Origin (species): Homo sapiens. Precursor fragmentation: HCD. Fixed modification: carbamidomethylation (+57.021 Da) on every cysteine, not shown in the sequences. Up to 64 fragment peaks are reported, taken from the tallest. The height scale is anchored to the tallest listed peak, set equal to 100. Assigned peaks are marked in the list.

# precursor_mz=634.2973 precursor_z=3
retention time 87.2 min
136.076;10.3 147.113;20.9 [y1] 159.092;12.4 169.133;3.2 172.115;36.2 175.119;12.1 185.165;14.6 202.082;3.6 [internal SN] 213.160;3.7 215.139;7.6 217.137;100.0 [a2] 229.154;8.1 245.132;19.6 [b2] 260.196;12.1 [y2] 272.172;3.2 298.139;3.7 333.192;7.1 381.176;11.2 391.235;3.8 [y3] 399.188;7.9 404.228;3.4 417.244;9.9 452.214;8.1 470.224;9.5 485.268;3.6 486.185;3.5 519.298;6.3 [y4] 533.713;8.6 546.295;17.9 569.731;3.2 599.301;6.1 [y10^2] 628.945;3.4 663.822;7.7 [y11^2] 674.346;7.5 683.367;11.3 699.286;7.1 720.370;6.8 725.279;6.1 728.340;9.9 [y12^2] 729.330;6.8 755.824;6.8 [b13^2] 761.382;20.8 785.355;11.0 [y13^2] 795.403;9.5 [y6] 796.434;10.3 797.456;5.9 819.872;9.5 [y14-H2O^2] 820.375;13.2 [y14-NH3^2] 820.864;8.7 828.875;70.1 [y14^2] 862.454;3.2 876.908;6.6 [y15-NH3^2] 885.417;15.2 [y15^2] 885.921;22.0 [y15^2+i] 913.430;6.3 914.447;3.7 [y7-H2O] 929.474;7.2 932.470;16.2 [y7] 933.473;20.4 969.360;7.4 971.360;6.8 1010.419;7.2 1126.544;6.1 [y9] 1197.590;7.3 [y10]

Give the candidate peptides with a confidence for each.
1. MLSNEEAGHHFEQMLK (confidence 99%)

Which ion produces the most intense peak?
At m/z 217.137: a2, corresponding to the first 2 residues (ML), charge 1+, minus CO.

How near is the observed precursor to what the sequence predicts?
The calculated m/z comes out at 634.2942, for an error of +4.9 ppm.

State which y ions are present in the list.
y1, y2, y3, y4, y6, y7, y9, y10, y11, y12, y13, y14 and y15.

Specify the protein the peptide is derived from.
Nuclear pore complex protein Nup155 (NUP155, O75694), residues 1010 to 1025.